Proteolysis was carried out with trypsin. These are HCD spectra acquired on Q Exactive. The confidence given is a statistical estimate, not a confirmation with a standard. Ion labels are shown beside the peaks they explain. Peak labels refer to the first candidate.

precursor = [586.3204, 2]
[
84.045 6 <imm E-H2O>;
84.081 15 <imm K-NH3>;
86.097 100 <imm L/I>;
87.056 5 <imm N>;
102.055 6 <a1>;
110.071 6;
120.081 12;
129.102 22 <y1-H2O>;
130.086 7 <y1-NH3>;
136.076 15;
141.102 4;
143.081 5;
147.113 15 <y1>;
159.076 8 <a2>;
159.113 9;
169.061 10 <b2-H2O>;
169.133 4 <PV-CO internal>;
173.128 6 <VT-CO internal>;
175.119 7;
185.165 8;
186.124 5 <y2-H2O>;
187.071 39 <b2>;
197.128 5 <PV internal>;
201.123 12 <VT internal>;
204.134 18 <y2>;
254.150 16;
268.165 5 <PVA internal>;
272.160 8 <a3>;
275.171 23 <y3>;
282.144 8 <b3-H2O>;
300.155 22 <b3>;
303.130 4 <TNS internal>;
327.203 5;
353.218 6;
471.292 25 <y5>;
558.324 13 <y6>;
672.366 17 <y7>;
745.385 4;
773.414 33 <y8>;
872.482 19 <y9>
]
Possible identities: {"EGIVTNSPVAGK": "confident, 99%"}
Mods: none; Theoretical neutral mass: 1170.6245 Da; Matched intensity: 82%; Precursor neutral mass: 1170.626 Da